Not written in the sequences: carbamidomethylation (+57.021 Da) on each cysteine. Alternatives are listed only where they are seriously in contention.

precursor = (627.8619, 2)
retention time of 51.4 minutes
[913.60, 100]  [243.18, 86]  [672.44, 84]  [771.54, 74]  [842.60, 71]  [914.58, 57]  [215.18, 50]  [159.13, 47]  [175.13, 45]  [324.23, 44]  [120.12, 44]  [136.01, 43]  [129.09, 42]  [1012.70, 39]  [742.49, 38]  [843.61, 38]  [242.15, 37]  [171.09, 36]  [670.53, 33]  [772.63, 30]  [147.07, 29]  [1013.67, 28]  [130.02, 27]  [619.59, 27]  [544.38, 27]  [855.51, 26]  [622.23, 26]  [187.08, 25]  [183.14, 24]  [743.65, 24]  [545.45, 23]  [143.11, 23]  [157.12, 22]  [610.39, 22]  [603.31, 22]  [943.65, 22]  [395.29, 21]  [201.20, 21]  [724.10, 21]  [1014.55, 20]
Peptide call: ELVAAVQQQLR
Certainty: firm
Other candidates: -
Chemical formula: C54H95N17O17
Precursor error: +0.0 ppm
Bond coverage: 7 of 10
Source protein: Uncharacterized protein (TGME49_254570, S8GSZ6)
Organism: Toxoplasma gondii
Neutral mass: 1253.709 Da
Marked peaks:
[913.60, 100][y8]  [243.18, 86][b2]  [672.44, 84][y5]  [771.54, 74][y6]  [842.60, 71][y7]  [914.58, 57][y8 M+1]  [215.18, 50][a2]  [159.13, 47][?]  [175.13, 45][y1]  [324.23, 44][b3-H2O]  [120.12, 44][?]  [136.01, 43][?]  [129.09, 42][?]  [1012.70, 39][y9]  [742.49, 38][?]  [843.61, 38][y7 M+1]  [242.15, 37][?]  [171.09, 36][?]  [670.53, 33][?]  [772.63, 30][y6 M+1]  [147.07, 29][?]  [1013.67, 28][y9 M+1]  [130.02, 27][?]  [619.59, 27][?]  [544.38, 27][y4]  [855.51, 26][?]  [622.23, 26][?]  [187.08, 25][?]  [183.14, 24][?]  [743.65, 24][?]  [545.45, 23][?]  [143.11, 23][?]  [157.12, 22][y1-H2O]  [610.39, 22][?]  [603.31, 22][?]  [943.65, 22][?]  [395.29, 21][b4-H2O]  [201.20, 21][?]  [724.10, 21][?]  [1014.55, 20][?]

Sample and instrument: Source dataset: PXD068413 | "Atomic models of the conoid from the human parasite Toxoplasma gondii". Organism(s): Toxoplasma gondii. The digestion used trypsin. Run on Orbitrap Eclipse. Fragment tolerance: 0.5 m/z.